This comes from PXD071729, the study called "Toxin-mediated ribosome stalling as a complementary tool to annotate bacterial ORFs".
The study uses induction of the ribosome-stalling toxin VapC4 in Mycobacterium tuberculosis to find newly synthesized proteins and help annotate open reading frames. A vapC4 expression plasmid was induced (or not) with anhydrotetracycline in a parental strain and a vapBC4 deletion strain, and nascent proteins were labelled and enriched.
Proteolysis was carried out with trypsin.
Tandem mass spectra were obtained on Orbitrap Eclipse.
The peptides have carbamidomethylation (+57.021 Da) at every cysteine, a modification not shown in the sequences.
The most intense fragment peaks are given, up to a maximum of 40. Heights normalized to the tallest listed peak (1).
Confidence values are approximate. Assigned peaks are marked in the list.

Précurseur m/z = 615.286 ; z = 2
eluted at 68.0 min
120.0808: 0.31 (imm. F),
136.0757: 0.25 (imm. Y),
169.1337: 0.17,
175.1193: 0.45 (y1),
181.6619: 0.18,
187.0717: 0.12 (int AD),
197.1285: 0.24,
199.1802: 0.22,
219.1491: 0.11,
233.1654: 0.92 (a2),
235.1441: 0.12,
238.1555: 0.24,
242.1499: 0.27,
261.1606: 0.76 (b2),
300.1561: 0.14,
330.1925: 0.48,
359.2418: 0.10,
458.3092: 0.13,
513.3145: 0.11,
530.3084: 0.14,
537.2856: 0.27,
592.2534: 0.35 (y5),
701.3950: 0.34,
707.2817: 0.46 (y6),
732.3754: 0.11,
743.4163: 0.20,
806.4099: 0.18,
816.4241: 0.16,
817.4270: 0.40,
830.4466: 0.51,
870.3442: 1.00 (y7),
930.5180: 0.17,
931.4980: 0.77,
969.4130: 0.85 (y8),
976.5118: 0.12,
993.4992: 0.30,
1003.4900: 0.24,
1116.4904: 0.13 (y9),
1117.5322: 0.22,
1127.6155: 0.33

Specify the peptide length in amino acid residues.
Peptide length = 10 residues.

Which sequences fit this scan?
1) LFVYDCAADR	99%

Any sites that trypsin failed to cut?
The peptide contains none.

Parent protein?
Peptide deformylase (def, P9WIJ3), residues 63 to 72.